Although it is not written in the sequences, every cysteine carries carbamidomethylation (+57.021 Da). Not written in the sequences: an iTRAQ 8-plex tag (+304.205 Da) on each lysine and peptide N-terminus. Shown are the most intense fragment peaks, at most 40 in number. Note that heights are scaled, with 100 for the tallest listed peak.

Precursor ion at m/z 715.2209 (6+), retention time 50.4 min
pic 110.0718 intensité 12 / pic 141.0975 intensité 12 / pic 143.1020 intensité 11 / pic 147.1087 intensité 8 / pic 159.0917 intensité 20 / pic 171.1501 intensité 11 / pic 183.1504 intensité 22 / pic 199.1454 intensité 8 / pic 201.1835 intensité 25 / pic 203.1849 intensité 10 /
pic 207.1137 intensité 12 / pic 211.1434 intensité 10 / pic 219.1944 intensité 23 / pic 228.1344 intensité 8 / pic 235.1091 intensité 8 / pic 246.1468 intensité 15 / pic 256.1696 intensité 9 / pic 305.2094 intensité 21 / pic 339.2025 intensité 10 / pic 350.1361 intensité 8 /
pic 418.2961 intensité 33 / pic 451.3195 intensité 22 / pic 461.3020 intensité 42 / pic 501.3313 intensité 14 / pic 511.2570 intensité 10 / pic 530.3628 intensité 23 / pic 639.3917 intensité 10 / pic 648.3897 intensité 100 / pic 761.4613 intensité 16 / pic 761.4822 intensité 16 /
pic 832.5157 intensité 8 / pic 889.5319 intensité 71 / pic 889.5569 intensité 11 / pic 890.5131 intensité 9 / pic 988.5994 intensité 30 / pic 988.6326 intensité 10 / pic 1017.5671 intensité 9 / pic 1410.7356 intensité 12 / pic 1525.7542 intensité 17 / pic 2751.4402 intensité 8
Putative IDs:
* ITEIAGVVVSFDPKPIQGDWN(deam)GAGAHTNYSTK - fairly high
PTMs: deamidation on N21; Theoretical neutral mass: 4285.2787 Da; Precursor mass error: +0.7 ppm; Share of listed intensity explained: 68%; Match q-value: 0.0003; Order taken from the database: T2-E3, V8-D12, P13-W20, G22-H26, T27-Y29, S30-T31
Fragment annotation: [(110.0718, "immonium H"), (159.0917, "immonium W"), (171.1501, "int VV-CO"), (183.1504, "int PI-CO"), (199.1454, "int VV"), (207.1137, "int SF-CO"), (211.1434, "int PI"), (228.1344, "int AGV"), (235.1091, "int SF"), (339.2025, "int PIQ"), (350.1361, "int SFD"), (418.2961, "b1+"), (451.3195, "y1+"), (501.3313, "b2-H2O+"), (530.3628, "int PK"), (639.3917, "y3+"), (648.3897, "b3+"), (761.4613, "b4+"), (832.5157, "b5+"), (889.5319, "b6+"), (988.5994, "b7+"), (1017.5671, "y6+"), (1410.7356, "y11+"), (1525.7542, "y12+"), (2751.4402, "y20+")]

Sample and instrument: The biological source of the sample is Arachis hypogaea. Sample details: run type: fraction series; material: shell; extract: high-pH reversed-phase peptide fraction; itraq channels: mixed treatment conditions. Proteins were digested with trypsin. Mass spectrometer: TripleTOF 5600.